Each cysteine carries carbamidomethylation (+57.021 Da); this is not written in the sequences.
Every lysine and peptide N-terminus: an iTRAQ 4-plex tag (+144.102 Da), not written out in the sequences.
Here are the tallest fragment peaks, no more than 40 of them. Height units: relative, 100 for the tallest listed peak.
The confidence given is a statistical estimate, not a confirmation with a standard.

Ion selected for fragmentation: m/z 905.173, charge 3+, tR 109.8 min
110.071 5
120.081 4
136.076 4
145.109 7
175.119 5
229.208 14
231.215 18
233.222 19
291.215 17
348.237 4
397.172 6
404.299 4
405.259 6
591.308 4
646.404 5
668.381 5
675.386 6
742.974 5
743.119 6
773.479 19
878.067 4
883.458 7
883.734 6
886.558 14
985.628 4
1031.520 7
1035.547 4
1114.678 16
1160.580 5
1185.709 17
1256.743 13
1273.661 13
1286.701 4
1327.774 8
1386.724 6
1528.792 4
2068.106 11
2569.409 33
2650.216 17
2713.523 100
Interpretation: KLGGEIVEAAAILEFTDLQGGK with a sodium ion in place of a proton (+21.982 Da); the site is not settled, 0.90
Protein match: Adenine phosphoribosyltransferase (apt, Q5F774); Residues: 146-167
Annotated peaks: 2713.523: precursor, 773.479: b5, 291.215: y1, 1185.709: b9, 1114.678: b8, 886.558: b6, 1256.743: b10, 1273.661: y10, 2068.106: b17, 1327.774: b11, 145.109: tag ion, 1386.724: y11, 405.259: y3, 1160.580: y9, 646.404: y5, 1035.547: y18 2+, 120.081: Imm-F, 1528.792: y13, 348.237: y2, 985.628: b7

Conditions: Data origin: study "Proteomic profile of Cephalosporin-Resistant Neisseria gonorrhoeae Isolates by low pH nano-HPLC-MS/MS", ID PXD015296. The sample under study is from Neisseria gonorrhoeae. Experimental condition: material: cells; medium: GC agar; time: 20 h growth; extract: whole-cell lysate, tryptic peptides; itraq channels: reference strain ATCC 49226 (114) and three cephalosporin-resistant clinical isolates (115, 116, 117). Digested with trypsin. The experiment used Q Exactive as its mass spectrometer.